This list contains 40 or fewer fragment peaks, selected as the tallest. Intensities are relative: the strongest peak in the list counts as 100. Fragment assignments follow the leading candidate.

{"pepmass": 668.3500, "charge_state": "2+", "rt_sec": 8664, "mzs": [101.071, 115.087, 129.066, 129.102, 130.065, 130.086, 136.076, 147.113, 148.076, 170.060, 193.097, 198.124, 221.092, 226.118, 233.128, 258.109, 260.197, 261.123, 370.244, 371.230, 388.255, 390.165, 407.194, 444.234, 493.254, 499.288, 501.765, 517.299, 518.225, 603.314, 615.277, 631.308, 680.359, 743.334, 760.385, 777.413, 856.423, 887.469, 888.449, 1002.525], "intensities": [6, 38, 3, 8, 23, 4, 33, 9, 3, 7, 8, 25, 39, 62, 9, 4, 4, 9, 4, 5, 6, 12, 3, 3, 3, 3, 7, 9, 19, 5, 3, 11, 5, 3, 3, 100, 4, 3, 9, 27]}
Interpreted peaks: 147.113: y1; 260.197: y2; 388.255: y3; 517.299: y4; 680.359: y5; 777.413: y6; 1002.525: y8; 501.765: y8(2+); 221.092: b2; 129.102: y1-H2O; 130.086: y1-NH3; 370.244: y3-H2O; 371.230: y3-NH3; 499.288: y4-H2O; 760.385: y6-NH3; 887.469: y7-H2O; 888.449: y7-NH3; 444.234: y7-H2O(2+); 493.254: y8-NH3(2+); 193.097: a2; 198.124: internal-PQ-CO; 226.118: internal-PQ; 233.128: internal-PY-CO; 258.109: internal-EQ; 261.123: internal-PY; 390.165: internal-PYE; 518.225: internal-QPYE; 615.277: internal-PQPYE; 631.308: internal-PYEQL; 743.334: internal-PQPYEQ; 101.071: immonium Q; 136.076: immonium Y
Sequence: YGLPQPYEQLK (99%)
Modified residues: none; Chemical formula: C63H94N14O18; Error: -1.2 ppm; Backbone bonds with an ion: 8 of 10; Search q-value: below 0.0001; Source protein: Adenylosuccinate lyase (purB, A0ABR4RCY5); Location: 399-409; Taxon: Bordetella bronchiseptica; Precursor neutral mass: 1334.685 Da; Order not fixed by the main ion series: Y1-G2, P4-Q5

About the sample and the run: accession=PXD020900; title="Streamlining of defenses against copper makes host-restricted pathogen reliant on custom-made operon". Source organism: Bordetella bronchiseptica. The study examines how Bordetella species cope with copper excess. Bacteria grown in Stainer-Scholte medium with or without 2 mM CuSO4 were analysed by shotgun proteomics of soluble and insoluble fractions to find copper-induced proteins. Sample conditions: material: cells; medium: Stainer-Scholte medium. Enzymatic digestion was performed using trypsin. The instrument was Q Exactive.